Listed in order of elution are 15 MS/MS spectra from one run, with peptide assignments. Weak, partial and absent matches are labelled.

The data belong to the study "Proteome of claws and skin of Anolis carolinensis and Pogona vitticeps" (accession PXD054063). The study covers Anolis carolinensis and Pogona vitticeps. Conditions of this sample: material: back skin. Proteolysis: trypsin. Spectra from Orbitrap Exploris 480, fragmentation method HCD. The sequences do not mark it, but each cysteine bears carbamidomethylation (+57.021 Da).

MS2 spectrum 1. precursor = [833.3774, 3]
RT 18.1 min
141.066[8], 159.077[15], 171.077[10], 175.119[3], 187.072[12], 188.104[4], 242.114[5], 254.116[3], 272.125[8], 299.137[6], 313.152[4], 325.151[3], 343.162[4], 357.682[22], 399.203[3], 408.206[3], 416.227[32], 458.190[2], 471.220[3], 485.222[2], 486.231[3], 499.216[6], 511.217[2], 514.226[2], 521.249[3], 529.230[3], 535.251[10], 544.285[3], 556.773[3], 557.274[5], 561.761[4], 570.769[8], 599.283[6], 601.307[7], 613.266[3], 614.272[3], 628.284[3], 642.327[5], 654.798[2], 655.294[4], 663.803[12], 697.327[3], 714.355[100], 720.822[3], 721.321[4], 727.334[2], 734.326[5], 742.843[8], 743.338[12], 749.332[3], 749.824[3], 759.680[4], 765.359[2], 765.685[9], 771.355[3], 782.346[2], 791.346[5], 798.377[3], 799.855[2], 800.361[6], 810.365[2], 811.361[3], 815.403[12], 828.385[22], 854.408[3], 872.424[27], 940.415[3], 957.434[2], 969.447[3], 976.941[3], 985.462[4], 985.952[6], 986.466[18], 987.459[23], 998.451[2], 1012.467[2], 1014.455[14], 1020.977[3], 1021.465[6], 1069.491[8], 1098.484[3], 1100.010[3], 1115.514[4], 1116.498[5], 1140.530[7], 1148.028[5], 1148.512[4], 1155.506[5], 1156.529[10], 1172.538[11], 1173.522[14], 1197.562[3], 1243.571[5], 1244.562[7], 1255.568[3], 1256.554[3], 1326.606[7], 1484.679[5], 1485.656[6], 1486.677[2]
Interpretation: GEP[+15.9949]GTAGNKGEP[+15.9949]GAAGENGTP[+15.9949]GQP[+15.9949]GAR - favoured
Precursor neutral mass: 2497.110 Da
Peak assignments: a2 at 159.077, internal P[+15.9949]G at 171.077, y1 at 175.119, b2 at 187.072, internal QP[+15.9949] at 242.114, a3 at 272.125, internal P[+15.9949]GQ at 299.137, internal P[+15.9949]GAA at 313.152, internal P[+15.9949]GTA at 343.162, y7^2 at 357.682, y4-17 at 399.203, y8^2 at 408.206, y4 at 416.227, b5 at 458.190, y10-17^2 at 485.222, b11-17^2 at 499.216, b6-18 at 511.217, internal P[+15.9949]GTAGN at 514.226, b6 at 529.230, y5 at 544.285, y6 at 601.307, b14^2 at 628.284, b15-18^2 at 654.798, b15-17^2 at 655.294, b15^2 at 663.803, y7-17 at 697.327, y7 at 714.355, y16-17^2 at 734.326, y16^2 at 742.843, y16^2 M+1 at 743.338, y25^3 at 771.355, y8-17 at 798.377, b9-17 at 811.361, y8 at 815.403, b9 at 828.385, y9-18 at 854.408, y9 at 872.424, b21-18^2 at 940.415, y10-17 at 969.447, y21-17^2 at 976.941, y21^2 at 985.462, y10 at 986.466, y22-17^2 at 1012.467, b11 at 1014.455, y22^2 at 1020.977, b24^2 at 1098.484, y24^2 at 1100.010, y11 at 1115.514, y25-17^2 at 1148.028, y12-17 at 1155.506, y25^2 at 1156.529, y12 at 1172.538, y13 at 1243.571, b14 at 1255.568, b15 at 1326.606, y16 at 1484.679

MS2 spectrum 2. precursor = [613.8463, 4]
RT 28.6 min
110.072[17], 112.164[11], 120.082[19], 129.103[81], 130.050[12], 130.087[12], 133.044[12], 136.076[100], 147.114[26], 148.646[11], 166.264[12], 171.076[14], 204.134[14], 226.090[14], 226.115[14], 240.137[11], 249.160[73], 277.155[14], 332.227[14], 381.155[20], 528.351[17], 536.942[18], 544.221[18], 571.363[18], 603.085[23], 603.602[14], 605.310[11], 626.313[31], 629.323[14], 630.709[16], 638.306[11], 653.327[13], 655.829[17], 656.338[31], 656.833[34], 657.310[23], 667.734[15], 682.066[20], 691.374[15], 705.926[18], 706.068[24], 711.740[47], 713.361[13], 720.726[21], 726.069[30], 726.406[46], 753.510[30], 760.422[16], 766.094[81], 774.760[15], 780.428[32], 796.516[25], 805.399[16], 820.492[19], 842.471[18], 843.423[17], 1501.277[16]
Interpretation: LYDQHIGKSPNFQKPK[+43.0058]PVKGK - outside chance; else LYDQHIGKSPNFQK[+43.0058]PKPVKGK - outside chance
Precursor neutral mass: 2451.356 Da
Peak assignments for the first candidate: H immonium at 110.072, F immonium at 120.082, y1-18 at 129.103, y1-17 at 130.087, Y immonium at 136.076, y1 at 147.114, y2 at 204.134, a2 at 249.160, b2 at 277.155, y3 at 332.227, internal DQH at 381.155, y5 at 528.351, b5 at 657.310, y12^2 at 705.926, y19^3 at 726.069, y19^3 M+1 at 726.406, y20^3 at 780.428, y7 at 796.516

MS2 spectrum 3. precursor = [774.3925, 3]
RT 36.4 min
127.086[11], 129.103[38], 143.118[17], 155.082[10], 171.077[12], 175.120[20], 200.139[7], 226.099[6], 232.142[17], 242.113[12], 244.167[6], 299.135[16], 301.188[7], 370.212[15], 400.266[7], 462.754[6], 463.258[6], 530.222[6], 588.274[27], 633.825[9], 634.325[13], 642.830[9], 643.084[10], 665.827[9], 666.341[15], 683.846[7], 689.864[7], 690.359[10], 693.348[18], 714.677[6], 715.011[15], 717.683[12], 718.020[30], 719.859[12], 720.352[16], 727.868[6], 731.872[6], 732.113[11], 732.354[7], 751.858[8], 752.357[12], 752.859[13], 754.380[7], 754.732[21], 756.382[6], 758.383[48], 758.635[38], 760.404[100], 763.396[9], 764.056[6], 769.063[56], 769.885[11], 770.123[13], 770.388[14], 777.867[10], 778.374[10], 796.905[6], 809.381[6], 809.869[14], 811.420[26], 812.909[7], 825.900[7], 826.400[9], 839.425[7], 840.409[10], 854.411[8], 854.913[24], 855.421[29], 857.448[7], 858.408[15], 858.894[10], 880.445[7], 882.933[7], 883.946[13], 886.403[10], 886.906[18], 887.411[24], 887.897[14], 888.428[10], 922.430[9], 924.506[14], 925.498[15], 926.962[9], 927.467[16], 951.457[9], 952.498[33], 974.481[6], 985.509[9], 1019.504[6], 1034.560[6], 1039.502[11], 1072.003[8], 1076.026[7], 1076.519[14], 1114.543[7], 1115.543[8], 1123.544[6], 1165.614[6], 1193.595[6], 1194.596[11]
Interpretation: GLP[+15.9949]GQSGSPGPAGKEGAVGLP[+15.9949]GADGR - favoured
Precursor neutral mass: 2320.156 Da
Peak assignments: a2 at 143.118, y1 at 175.120, y2 at 232.142, internal GSP at 242.113, internal P[+15.9949]GQ at 299.135, internal P[+15.9949]GQSGS at 530.222, y6 at 588.274, y24^3 at 717.683, y17-17^2 at 754.380, y8 at 758.383, y18^2 at 811.420, b10 at 854.411, y9 at 857.448, y21^2 at 926.962, y21^2 M+1 at 927.467, b11 at 951.457, y11 at 985.509, y23^2 at 1019.504, y24^2 at 1076.026, y24^2 M+1 at 1076.519, y12 at 1114.543, y12 M+1 at 1115.543

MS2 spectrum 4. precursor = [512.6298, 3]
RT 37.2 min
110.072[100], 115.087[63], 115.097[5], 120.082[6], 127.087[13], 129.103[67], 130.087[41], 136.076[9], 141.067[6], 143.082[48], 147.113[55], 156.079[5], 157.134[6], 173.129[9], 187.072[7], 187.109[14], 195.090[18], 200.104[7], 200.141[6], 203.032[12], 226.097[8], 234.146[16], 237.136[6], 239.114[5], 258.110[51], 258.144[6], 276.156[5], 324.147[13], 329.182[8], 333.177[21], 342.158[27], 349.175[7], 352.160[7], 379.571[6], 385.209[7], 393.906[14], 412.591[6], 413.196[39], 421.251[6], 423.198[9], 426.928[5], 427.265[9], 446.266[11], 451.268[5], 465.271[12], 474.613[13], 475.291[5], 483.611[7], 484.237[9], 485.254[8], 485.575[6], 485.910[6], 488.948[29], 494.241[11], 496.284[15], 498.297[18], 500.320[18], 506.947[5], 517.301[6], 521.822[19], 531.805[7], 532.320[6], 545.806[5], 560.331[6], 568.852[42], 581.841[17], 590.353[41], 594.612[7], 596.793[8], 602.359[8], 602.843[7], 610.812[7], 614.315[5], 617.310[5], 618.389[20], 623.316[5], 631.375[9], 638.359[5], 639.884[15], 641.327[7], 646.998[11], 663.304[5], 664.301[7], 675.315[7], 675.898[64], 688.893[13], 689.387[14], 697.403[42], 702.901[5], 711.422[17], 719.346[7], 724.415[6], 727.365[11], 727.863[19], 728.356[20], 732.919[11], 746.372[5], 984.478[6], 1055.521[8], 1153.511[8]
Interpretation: AADVHAVRK[+43.0058]VLGEK - favoured
Precursor neutral mass: 1534.868 Da
Peak assignments: H immonium at 110.072, a2 at 115.087, y1-18 at 129.103, y1-17 at 130.087, b2 at 143.082, y1 at 147.113, internal AD at 187.072, internal VH at 237.136, b3 at 258.110, y2-18 at 258.144, y2 at 276.156, y3 at 333.177, internal DVH at 352.160, internal ADVH at 423.198, y11^3 at 426.928, y4 at 446.266, y12^3 at 465.271, y13^3 at 488.948, b5 at 494.241, b9^2 at 496.284, parent-17^3 at 506.947, y9^2 at 521.822, b10^2 at 545.806, y10-17^2 at 581.841, y10^2 at 590.353, b11^2 at 602.359, y11-17^2 at 631.375, y11^2 at 639.884, y12-17^2 at 688.893, y12^2 at 697.403, y13-17^2 at 724.415, y13^2 at 732.919

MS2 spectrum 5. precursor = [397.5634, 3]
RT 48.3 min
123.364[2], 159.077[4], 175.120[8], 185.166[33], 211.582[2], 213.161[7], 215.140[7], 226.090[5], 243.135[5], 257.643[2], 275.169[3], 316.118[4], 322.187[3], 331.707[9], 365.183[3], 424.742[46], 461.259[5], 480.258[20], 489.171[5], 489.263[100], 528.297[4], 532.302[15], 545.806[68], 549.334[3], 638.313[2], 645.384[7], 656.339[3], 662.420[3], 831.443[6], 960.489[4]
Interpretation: VLEGEIARFR at M+1 - secure
Chemical formula: C53H88N16O15
Cleavages seen: 7 of 9
Species: Pogona vitticeps
Precursor neutral mass: 1189.668 Da (M+1 peak)
Peak assignments: y1 at 175.120, a2 at 185.166, b2 at 213.161, internal LE-28 at 215.140, internal LE at 243.135, y4^2 at 275.169, internal EGE at 316.118, y2 at 322.187, y5^2 at 331.707, y7^2 at 424.742, y3-17 at 461.259, y8-18^2 at 480.258, y8^2 at 489.263, y4-17 at 532.302, y9^2 at 545.806, y4 at 549.334, y5-17 at 645.384, y5 at 662.420, y7-17 at 831.443, y8-17 at 960.489

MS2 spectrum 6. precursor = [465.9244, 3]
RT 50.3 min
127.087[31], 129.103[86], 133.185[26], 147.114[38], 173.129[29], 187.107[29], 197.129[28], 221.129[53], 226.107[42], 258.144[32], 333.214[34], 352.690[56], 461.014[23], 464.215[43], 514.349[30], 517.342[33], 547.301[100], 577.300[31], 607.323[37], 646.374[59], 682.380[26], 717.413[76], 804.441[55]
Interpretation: KGYDLTAEAISVK at M+1 - secure
Chemical formula: C62H103N15O21
Cleavages seen: 7 of 12
Precursor neutral mass: 1394.751 Da (M+1 peak)
Peak assignments: y1-18 at 129.103, y1 at 147.114, y3 at 333.214, b4 at 464.215, y5 at 517.342, b5 at 577.300, y6 at 646.374, y7 at 717.413

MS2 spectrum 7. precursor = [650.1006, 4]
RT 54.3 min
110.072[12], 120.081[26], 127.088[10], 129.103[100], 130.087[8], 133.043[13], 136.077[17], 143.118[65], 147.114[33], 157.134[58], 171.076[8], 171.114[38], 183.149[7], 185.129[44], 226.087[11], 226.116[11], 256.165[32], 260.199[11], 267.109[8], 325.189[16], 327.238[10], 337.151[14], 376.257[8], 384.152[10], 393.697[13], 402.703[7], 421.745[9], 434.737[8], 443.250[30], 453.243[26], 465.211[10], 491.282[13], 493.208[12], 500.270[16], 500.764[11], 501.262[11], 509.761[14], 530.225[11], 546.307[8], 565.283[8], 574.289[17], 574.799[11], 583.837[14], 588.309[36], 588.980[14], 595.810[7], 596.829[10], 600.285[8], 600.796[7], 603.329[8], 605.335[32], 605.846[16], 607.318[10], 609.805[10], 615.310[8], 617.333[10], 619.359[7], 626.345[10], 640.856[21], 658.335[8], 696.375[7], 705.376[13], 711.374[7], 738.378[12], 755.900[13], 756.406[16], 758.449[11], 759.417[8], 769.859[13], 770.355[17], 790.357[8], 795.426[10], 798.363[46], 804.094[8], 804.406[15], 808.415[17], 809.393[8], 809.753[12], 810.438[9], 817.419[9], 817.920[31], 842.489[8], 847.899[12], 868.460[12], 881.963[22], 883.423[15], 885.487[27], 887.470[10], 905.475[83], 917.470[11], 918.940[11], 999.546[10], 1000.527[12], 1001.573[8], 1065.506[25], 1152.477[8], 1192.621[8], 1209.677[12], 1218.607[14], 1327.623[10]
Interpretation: VAPEEHPTLLTEAPLNPK[+43.0058]ANREK - probable
Chemical formula: C113H185N33O37
Cleavages seen: 11 of 22
Precursor neutral mass: 2596.373 Da
Peak assignments: H immonium at 110.072, y1-18 at 129.103, y1-17 at 130.087, a2 at 143.118, y1 at 147.114, b2 at 171.114, internal PLN at 325.189, y7-17^2 at 434.737, y7^2 at 443.250, internal EHPT at 465.211, internal PEEH at 493.208, y8^2 at 500.270, y4 at 546.307, y10-17^2 at 596.829, y10^2 at 605.335, y5 at 617.333, y11^2 at 640.856, y12-18^2 at 696.375, y12^2 at 705.376, y13^2 at 755.900, y13^2 M+1 at 756.406, y21^3 at 809.753, y7-17 at 868.460, y7 at 885.487, b17^2 at 905.475, y8 at 999.546, y10-17 at 1192.621, y10 at 1209.677

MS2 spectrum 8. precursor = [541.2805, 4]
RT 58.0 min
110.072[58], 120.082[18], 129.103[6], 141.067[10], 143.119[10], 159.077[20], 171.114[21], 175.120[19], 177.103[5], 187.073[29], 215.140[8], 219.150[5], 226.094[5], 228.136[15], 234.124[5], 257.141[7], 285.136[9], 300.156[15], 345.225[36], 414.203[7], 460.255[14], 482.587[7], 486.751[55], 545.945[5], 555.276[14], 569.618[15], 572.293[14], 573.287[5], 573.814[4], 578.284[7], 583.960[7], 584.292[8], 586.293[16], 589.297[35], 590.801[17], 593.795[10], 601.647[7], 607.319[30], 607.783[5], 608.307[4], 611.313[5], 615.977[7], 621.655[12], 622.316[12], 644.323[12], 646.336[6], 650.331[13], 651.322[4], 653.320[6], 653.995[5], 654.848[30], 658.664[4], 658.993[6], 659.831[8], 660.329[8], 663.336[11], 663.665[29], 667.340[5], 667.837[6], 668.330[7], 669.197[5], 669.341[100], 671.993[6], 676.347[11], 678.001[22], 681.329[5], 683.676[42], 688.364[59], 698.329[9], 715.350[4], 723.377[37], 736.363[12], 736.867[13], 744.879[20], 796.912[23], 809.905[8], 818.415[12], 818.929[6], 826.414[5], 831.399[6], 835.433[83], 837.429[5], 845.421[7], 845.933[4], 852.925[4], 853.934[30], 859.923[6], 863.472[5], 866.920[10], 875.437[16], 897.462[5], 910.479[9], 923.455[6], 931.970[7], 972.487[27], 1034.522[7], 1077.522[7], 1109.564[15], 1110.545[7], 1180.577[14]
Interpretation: IGELNFHK[+43.0058]AHHFVEDVAR - favoured
Precursor neutral mass: 2161.093 Da
Peak assignments: H immonium at 110.072, F immonium at 120.082, a2 at 143.119, internal GE-28 at 159.077, b2 at 171.114, y1 at 175.120, internal GE at 187.073, internal LN at 228.136, internal FH-28 at 257.141, internal FH at 285.136, b3 at 300.156, y3 at 345.225, internal GELN at 414.203, y4 at 460.255, y8^2 at 486.751, y13^3 at 545.945, y9^2 at 555.276, y14^3 at 583.960, y14^3 M+1 at 584.292, y5 at 589.297, y10^2 at 590.801, y15^3 at 621.655, b17^3 at 663.336, y11-18^2 at 667.340, y11-17^2 at 667.837, y11^2 at 676.347, y17^3 at 683.676, y6 at 688.364, y12-17^2 at 736.363, y12-17^2 M+1 at 736.867, y12^2 at 744.879, y13-17^2 at 809.905, y13^2 at 818.415, y7 at 835.433, y14-17^2 at 866.920, y14^2 at 875.437, y15-17^2 at 923.455, y15^2 at 931.970, y8 at 972.487, y9 at 1109.564, y10 at 1180.577

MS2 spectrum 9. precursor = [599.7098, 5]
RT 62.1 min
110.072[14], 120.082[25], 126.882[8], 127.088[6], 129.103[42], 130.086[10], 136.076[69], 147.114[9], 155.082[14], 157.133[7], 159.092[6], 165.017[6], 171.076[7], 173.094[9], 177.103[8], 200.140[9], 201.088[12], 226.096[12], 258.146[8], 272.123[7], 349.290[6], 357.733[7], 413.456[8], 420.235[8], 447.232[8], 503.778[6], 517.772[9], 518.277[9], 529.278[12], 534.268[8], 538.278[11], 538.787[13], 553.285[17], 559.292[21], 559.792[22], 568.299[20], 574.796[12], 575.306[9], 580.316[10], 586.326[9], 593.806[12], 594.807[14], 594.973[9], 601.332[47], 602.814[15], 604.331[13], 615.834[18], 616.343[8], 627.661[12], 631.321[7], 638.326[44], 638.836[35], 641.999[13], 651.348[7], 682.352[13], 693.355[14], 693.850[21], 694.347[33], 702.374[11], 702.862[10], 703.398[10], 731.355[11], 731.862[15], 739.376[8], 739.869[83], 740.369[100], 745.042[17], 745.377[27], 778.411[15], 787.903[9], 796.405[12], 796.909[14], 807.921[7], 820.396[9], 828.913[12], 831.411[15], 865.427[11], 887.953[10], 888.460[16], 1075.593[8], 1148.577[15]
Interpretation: KALQEAHQQTLDDLQAEEDKVNTLT[+27.9949]K - favoured; else KALQEAHQQTLDDLQAEEDKVNT[+27.9949]LTK - outside chance
Precursor neutral mass: 2993.513 Da
Peak assignments for the first candidate: H immonium at 110.072, y1-18 at 129.103, y1-17 at 130.086, y1 at 147.114, b2 at 200.140, y2-18 at 258.146, b9^2 at 517.772, b9^2 M+1 at 518.277, y9-18^2 at 529.278, y9^2 at 538.278, b10-18^2 at 559.292, b10-17^2 at 559.792, b10^2 at 568.299, y5-18 at 586.326, y10-18^2 at 593.806, y10^2 at 602.814, y5 at 604.331, b11-18^2 at 615.834, y11^2 at 638.326, b12^2 at 682.352, y12-18^2 at 693.355, y12-17^2 at 693.850, y12-17^2 M+1 at 694.347, y6 at 703.398, b13-17^2 at 731.355, b13-17^2 M+1 at 731.862, b13^2 at 739.869, b13^2 M+1 at 740.369, b7 at 778.411, b14-17^2 at 787.903, b14^2 at 796.405, b14^2 M+1 at 796.909, b8-18 at 888.460

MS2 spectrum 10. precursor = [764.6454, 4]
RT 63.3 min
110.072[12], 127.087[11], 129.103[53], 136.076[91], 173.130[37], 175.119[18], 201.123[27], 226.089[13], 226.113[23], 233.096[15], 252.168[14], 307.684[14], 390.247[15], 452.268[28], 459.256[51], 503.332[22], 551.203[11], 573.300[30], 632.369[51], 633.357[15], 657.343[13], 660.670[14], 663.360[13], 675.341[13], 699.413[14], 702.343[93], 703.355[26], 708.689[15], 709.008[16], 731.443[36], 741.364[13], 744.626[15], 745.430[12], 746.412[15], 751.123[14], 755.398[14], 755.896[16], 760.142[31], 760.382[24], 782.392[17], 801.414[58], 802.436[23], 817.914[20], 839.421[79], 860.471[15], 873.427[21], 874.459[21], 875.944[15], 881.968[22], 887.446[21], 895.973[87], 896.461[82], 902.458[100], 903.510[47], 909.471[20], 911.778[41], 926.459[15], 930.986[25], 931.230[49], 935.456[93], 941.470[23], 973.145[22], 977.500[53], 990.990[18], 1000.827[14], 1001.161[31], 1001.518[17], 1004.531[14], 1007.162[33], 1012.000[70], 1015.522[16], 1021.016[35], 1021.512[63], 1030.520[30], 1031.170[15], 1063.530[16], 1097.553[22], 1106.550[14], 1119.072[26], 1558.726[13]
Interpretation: VGSK[+43.0058]LEIRNAAHEDGGIYSLTVENPAGSK - outside chance
Precursor neutral mass: 3054.552 Da
Peak assignments: H immonium at 110.072, a2 at 129.103, Y immonium at 136.076, internal SL-28 at 173.130, internal SL at 201.123, y5 at 459.256, y6 at 573.300, y7 at 702.343, parent-18^4 at 760.142, parent-17^4 at 760.382, b14^2 at 782.392, y8 at 801.414, b16^2 at 839.421, b17-17^2 at 887.446, b17^2 at 895.973, y9 at 902.458, b27^3 at 941.470, b18^2 at 977.500, b19-18^2 at 1012.000, y10 at 1015.522, b19^2 at 1021.016, b19^2 M+1 at 1021.512, b21-18^2 at 1119.072

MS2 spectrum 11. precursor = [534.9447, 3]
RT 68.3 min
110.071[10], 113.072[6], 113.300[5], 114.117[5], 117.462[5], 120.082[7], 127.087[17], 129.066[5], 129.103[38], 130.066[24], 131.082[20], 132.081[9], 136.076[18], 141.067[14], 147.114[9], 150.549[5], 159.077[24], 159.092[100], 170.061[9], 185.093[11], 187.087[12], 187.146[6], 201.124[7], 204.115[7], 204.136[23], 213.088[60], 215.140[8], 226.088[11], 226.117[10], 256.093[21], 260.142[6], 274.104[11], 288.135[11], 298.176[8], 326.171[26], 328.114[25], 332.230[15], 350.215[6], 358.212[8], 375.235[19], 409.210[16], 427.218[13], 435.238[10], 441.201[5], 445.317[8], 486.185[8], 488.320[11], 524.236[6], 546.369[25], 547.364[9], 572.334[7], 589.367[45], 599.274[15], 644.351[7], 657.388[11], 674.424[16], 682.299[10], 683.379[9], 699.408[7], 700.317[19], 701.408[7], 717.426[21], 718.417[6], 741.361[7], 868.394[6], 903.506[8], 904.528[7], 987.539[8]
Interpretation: ASDPDITWQTLK[+43.0058]GK - probable
Chemical formula: C70H111N19O24
Cleavages seen: 11 of 13
Precursor neutral mass: 1601.812 Da
Peak assignments: y1-18 at 129.103, a2 at 131.082, b2-18 at 141.067, y1 at 147.114, b2 at 159.077, W immonium at 159.092, internal DP-28 at 185.093, internal IT-28 at 187.146, y2 at 204.136, internal DP at 213.088, internal IT at 215.140, b3-18 at 256.093, internal TW-28 at 260.142, b3 at 274.104, internal TW at 288.135, internal PDI at 326.171, internal DPD at 328.114, y6-18^2 at 350.215, y3-17 at 358.212, y3 at 375.235, internal PDIT at 427.218, internal DPDI at 441.201, b5 at 486.185, y4 at 488.320, y5 at 589.367, b6 at 599.274, b7-18 at 682.299, b7 at 700.317, y6 at 717.426, internal PDITWQ at 741.361, b8-18 at 868.394, y7 at 903.506, y8-17 at 987.539

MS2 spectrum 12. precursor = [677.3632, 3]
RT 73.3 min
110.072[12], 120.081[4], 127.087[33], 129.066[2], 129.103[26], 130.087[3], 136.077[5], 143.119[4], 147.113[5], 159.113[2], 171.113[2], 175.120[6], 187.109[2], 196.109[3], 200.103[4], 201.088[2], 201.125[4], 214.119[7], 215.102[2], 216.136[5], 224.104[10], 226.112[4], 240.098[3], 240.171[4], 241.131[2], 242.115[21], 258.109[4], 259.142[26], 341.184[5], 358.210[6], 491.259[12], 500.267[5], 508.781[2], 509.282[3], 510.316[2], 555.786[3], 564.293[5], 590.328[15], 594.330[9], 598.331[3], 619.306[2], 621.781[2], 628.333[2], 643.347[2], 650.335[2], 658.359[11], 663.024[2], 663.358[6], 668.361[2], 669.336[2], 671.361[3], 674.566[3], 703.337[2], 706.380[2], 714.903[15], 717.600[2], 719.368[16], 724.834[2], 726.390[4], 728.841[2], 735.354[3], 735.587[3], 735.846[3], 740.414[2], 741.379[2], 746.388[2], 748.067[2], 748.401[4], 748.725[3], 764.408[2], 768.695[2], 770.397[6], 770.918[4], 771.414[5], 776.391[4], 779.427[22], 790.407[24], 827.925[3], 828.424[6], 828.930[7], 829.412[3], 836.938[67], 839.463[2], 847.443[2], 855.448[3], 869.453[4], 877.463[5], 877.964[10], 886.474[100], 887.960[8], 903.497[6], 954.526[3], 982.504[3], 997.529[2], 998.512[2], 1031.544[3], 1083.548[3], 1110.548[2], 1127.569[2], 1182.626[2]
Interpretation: SK[+43.0058]VDELQRQLAEVSTQR - favoured; else [+43.0058]-SKVDELQRQLAEVSTQR - outside chance
Precursor neutral mass: 2029.068 Da
Peak assignments for the first candidate: internal VS-28 at 159.113, y1 at 175.120, internal VS at 187.109, internal AE at 201.088, internal VD at 215.102, b2-18 at 241.131, b2-17 at 242.115, b2 at 259.142, b3-17 at 341.184, b3 at 358.210, y4 at 491.259, b8^2 at 500.267, b9-17^2 at 555.786, b9^2 at 564.293, y5 at 590.328, y10^2 at 594.330, y11^2 at 658.359, parent-18^3 at 671.361, y12-17^2 at 706.380, y12^2 at 714.903, y6 at 719.368, y13-17^2 at 770.918, y13-17^2 M+1 at 771.414, y13^2 at 779.427, y7 at 790.407, y14-18^2 at 827.925, y14-17^2 at 828.424, y14-17^2 M+1 at 828.930, y14^2 at 836.938, b15-18^2 at 855.448, y15-18^2 at 877.463, y15-17^2 at 877.964, y15^2 at 886.474, y8 at 903.497, b8-17 at 982.504, y9 at 1031.544, b9-17 at 1110.548, b9 at 1127.569

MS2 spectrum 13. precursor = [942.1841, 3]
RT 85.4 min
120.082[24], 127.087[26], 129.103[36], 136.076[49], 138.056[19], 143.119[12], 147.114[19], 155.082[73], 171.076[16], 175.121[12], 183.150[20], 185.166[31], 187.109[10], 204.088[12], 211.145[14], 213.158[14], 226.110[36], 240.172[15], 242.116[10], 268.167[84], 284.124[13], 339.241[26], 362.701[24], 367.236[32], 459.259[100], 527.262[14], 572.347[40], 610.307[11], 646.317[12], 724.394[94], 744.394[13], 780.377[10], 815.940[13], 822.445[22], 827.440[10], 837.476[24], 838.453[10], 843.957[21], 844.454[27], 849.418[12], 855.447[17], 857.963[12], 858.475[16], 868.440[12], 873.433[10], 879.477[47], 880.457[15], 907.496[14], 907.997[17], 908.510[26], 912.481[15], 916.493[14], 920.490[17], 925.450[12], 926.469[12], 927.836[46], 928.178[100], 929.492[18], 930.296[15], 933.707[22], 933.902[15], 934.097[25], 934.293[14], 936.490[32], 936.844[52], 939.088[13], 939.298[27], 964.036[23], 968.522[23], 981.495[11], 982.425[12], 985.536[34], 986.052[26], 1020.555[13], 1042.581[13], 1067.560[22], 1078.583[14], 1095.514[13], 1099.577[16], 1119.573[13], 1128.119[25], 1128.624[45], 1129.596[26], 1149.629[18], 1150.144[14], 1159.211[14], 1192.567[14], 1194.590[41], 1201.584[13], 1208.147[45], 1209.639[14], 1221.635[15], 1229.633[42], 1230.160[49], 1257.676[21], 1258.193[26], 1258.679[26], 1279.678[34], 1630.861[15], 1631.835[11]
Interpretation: unknown
Precursor neutral mass: 2823.530 Da

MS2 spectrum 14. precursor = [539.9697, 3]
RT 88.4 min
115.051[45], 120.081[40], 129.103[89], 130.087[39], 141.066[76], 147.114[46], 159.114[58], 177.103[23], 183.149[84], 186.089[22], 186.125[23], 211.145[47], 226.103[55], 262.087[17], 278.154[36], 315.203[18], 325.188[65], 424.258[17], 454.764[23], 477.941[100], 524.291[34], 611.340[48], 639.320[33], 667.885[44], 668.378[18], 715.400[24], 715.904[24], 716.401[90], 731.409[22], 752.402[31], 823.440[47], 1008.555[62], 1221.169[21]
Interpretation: GGAPLNVGKALDFVMK at M+1 - secure
Chemical formula: C73H121N19O20S
Cleavages seen: 11 of 15
Species: Pogona vitticeps
Precursor neutral mass: 1616.887 Da (M+1 peak)
Peak assignments: b2 at 115.051, F immonium at 120.081, y1-18 at 129.103, y1-17 at 130.087, y1 at 147.114, internal PL-28 at 183.149, b3 at 186.089, internal GK at 186.125, internal PL at 211.145, y2 at 278.154, internal PLN at 325.188, internal PLNV at 424.258, y13^3 at 477.941, y4 at 524.291, y11^2 at 611.340, y5 at 639.320, y12^2 at 667.885, y13^2 at 716.401, y6 at 752.402, y7 at 823.440, y9 at 1008.555

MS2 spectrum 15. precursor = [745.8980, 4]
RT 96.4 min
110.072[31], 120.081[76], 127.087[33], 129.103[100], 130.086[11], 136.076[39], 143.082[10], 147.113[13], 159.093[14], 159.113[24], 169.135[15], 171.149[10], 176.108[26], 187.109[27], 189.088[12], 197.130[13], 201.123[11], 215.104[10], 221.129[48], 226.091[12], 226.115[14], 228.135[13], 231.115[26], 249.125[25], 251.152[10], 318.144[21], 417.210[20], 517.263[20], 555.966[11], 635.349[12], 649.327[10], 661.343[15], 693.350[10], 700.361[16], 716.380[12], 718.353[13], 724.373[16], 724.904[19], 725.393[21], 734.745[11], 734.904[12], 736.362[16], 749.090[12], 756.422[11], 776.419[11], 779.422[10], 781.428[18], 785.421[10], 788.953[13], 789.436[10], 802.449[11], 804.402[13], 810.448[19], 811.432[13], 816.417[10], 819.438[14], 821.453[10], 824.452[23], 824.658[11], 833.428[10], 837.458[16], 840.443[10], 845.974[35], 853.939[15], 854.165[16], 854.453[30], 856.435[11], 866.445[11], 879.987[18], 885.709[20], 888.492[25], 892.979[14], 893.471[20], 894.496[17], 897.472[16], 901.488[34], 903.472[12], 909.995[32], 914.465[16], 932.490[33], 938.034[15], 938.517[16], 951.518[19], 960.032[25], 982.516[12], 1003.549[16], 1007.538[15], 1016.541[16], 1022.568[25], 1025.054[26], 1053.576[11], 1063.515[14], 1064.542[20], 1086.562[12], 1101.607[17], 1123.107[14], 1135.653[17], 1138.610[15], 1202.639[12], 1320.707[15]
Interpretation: FTSVVDSPVMVQAK[+43.0058]QNALQLSDRLYK - probable
Chemical formula: C131H214N36O41S
Cleavages seen: 16 of 25
Precursor neutral mass: 2979.563 Da
Peak assignments: F immonium at 120.081, y1-18 at 129.103, y1-17 at 130.086, Y immonium at 136.076, y1 at 147.113, a2 at 221.129, b2-18 at 231.115, b2 at 249.125, b3-18 at 318.144, b4-18 at 417.210, b6 at 649.327, y12-17^2 at 716.380, b7-18 at 718.353, y12^2 at 724.904, b7 at 736.362, y19^3 at 749.090, y6 at 781.428, y13^2 at 810.448, y21^3 at 816.417, y14-17^2 at 837.458, y14^2 at 845.974, y7 at 894.496, y15-17^2 at 901.488, y15^2 at 909.995, b9-18 at 914.465, b9 at 932.490, y17-17^2 at 1016.541, y8 at 1022.568, y17^2 at 1025.054, b10 at 1063.515, y19^2 at 1123.107, y9 at 1135.653, y11 at 1320.707